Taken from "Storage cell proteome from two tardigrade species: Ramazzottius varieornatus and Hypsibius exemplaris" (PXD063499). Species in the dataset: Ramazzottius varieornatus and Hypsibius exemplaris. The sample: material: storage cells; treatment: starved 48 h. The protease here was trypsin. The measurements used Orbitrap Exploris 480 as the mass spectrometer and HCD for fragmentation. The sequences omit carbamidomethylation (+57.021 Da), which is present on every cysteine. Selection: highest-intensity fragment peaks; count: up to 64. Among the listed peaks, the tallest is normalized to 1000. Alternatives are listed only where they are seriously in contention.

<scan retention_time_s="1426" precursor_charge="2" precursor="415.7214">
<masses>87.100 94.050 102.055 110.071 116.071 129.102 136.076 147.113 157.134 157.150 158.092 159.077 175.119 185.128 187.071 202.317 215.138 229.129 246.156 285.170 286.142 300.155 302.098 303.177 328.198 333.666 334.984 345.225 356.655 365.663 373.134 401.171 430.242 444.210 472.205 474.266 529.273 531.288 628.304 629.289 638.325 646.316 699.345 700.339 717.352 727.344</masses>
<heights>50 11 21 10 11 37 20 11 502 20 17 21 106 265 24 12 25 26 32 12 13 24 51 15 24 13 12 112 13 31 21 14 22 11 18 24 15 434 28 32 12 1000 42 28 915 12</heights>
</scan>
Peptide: IADGEVAR, probability 99%
PTMs: none; Error: -1.4 ppm; Intensity explained: 90%; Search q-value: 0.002; Neutral mass: 829.428 Da; Termini: one end was not made by the enzyme
Interpreted peaks: {"immonium E": 102.055, "a2": 157.134, "y1-NH3": 158.092, "int(AD-CO)": 159.077, "y1": 175.119, "b2": 185.128, "int(AD)": 187.071, "y2-NH3": 229.129, "y2": 246.156, "int(GEV)": 286.142, "b3": 300.155, "int(DGE)": 302.098, "y3-NH3": 328.198, "y3": 345.225, "int(ADGE)": 373.134, "y4": 474.266, "y5": 531.288, "y6-H2O": 628.304, "y6-NH3": 629.289, "y6": 646.316, "y7-H2O": 699.345, "y7": 717.352}